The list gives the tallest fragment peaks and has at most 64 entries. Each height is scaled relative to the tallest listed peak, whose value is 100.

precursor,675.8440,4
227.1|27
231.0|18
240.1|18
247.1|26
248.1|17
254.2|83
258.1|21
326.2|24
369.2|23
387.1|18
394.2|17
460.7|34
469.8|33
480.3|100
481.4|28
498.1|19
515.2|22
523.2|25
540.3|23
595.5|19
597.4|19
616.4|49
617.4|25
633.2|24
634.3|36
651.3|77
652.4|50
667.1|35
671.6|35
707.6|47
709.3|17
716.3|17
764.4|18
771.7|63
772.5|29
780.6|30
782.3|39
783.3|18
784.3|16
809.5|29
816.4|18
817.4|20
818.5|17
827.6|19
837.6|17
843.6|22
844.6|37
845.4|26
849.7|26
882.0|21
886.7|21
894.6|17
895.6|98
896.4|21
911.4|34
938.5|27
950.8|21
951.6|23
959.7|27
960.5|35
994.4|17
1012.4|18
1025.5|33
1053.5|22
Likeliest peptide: K(+8.01)QEEQMETEQQNK(+8.01)DEGK(+8.01)K(+8.01)PEVK(+8.01) - 99%
Formula: C79[13C]30H182N22[15N]10O43S
Calculated monoisotopic mass: 2699.3469 Da
Mass error: -0.0 ppm
Cleavages seen: 14 of 21
Taxon: Homo sapiens
Neutral mass: 2699.347 Da
Order not fixed by the main ion series: K1-E3, Q10-N12, G16-K17, P19-E20, V21-K22
Peak identities: 480.3 (y4), 895.6 (y15^2+), 254.2 (y2), 651.3 (b5), 616.4 (y5), 782.3 (b6), 671.6 (precursor-H2O^4+), 911.4 (b7), 1025.5 (y17^2+), 469.8 (y8^2+), 780.6 (y13^2+), 809.5 (y7), 481.4 (y4 isotope), 938.5 (y8), 247.1 (b2-H2O), 617.4 (y5 isotope), 523.2 (b4), 326.2 (b5^2+), 1053.5 (y9), 882.0 (b14^2+), 595.5 (y10^2+), 783.3 (b6 isotope), 1012.4 (b8), 394.2 (b3), 994.4 (b8-H2O)

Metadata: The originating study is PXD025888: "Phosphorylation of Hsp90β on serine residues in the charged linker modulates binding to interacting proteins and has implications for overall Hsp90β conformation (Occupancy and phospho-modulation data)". Taxon: Homo sapiens. The instrument in this experiment was Orbitrap Fusion. MS2 resolution: low (0.5 m/z tolerance).